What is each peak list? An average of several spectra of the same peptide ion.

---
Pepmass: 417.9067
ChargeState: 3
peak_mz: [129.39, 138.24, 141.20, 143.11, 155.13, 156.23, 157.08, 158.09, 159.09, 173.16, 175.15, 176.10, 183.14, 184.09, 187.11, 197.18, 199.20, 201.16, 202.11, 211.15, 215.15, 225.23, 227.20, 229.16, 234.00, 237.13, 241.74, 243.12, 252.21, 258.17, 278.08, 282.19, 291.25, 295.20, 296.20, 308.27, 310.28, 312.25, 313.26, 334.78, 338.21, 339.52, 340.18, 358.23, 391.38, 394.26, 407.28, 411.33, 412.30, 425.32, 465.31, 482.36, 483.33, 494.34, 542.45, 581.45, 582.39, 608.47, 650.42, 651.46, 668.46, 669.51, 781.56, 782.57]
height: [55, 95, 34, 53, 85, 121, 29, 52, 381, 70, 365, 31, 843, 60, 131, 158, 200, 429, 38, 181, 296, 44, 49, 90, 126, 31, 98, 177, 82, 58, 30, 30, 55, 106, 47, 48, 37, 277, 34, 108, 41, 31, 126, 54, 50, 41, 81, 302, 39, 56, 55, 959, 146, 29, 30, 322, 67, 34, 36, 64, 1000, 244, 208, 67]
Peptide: EVELISVAVHR, almost certain, 99%
Modifications: none | Theoretical neutral mass: 1250.6983 Da | Intensity explained: 59% | Order taken from the database: E1-V2
Peak annotations: y1 = 175.15; a2 = 201.16; b2-H2O = 211.15; b2 = 229.16; y4^2 = 241.74; y5^2 = 291.25; y2-NH3 = 295.20; y2 = 312.25; y6^2 = 334.78; b3-H2O = 340.18; b3 = 358.23; y7^2 = 391.38; y3-NH3 = 394.26; y3 = 411.33; y4-NH3 = 465.31; y4 = 482.36; y4+i = 483.33; y5 = 581.45; y5+i = 582.39; y6-H2O = 650.42; y6-NH3 = 651.46; y6 = 668.46; y6+i = 669.51; y7 = 781.56; y7+i = 782.57

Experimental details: The sample was taken from Zea mays. These are HCD spectra. The fragment scans are low resolution (about ±0.5 m/z).